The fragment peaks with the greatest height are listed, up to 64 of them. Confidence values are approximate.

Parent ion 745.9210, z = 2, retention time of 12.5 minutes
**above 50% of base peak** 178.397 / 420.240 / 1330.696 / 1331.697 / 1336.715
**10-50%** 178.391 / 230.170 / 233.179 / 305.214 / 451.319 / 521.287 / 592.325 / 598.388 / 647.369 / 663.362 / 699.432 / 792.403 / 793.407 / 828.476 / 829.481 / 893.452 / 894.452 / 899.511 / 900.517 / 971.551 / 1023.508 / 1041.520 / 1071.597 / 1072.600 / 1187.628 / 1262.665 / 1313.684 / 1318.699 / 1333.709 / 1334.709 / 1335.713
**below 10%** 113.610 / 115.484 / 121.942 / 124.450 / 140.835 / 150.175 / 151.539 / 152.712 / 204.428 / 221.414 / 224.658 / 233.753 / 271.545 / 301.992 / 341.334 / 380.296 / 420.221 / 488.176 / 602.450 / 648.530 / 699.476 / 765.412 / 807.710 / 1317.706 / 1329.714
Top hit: [TMTpro]-N[Deamidated]TAAETFK[TMTpro]
Posterior probability: 0.99
Close rivals: none
Mods: a TMTpro tag on the N-terminus, deamidation on N1 and a TMTpro tag on K8
Formula: C54[13C]14H109N11[15N]4O21
Mass error: +0.1 ppm
Bonds covered: 7 of 7
Precursor neutral mass: 1489.827 Da
Stretches of unproven order: none
Annotation: 305.214 -> whole tag, 420.240 -> b1, 451.319 -> y1, 521.287 -> b2, 592.325 -> b3, 598.388 -> y2, 663.362 -> b4, 699.432 -> y3, 792.403 -> b5, 828.476 -> y4, 893.452 -> b6, 899.511 -> y5, 1071.597 -> y7

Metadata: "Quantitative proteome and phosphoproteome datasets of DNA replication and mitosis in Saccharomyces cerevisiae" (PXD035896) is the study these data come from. This sample is of Saccharomyces cerevisiae origin. Recorded for this sample: strain: W303; material: cells; genotype: wild type; medium: YEPD (yeast extract, peptone, glucose); method: TMT isobaric labelling. Proteins were proteolysed with trypsin. The experiment used HCD for fragmentation.